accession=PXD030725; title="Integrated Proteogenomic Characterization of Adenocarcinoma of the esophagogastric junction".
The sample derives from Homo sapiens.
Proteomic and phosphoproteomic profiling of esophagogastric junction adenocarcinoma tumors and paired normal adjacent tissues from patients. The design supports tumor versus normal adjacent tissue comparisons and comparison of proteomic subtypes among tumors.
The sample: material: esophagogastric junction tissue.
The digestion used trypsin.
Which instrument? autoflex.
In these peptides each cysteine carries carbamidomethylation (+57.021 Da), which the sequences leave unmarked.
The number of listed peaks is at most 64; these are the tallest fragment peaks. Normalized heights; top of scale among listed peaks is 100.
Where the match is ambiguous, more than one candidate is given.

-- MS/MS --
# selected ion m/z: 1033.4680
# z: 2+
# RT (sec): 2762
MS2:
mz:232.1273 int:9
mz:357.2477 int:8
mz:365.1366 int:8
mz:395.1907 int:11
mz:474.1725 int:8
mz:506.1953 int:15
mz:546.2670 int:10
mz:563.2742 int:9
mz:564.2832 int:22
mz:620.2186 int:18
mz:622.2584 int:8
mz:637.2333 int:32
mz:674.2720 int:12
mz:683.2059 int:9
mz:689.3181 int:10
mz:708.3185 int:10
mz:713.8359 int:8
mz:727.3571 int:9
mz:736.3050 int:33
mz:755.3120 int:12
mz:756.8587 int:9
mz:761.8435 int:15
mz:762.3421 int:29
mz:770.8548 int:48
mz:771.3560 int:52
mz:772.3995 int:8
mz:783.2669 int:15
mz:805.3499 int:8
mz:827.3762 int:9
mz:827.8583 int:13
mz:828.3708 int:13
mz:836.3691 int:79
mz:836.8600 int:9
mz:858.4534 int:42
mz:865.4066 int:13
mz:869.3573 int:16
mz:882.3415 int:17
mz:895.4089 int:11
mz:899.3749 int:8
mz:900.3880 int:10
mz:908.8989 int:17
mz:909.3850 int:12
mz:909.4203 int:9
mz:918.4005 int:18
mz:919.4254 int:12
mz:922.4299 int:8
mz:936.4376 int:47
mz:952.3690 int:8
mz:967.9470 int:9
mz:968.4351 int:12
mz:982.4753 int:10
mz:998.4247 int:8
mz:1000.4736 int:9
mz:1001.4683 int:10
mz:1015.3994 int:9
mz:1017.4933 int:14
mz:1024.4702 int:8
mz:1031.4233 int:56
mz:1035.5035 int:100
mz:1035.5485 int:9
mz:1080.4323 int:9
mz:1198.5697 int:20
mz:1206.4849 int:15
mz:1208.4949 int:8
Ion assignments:
232.1273: y2 +VN
395.1907: y3 +Y
1031.4233: y8
563.2742: b5
865.4066: b9
936.4376: b10 +A
1035.5035: b11 +V
1198.5697: b12 +Y
689.3181: b7-H2O
919.4254: b10-NH3
1017.4933: b11-H2O
1024.4702: parent-H2O 2+
474.1725: internal NNNM
506.1953: internal YNNN
Leading candidate: ITYGQGSGTAVYNNNMYVN
ID confidence: 0.90
Alternatives: none
Modifications: none | Elemental formula: C89H132N24O31S | Theoretical neutral mass: 2064.9211 Da | Error: +0.2 ppm | Taxon: Homo sapiens | Termini: one end was not made by the enzyme | Order not fixed by the main ion series: I1-Q5, G6-T9, N13-M16, V18-N19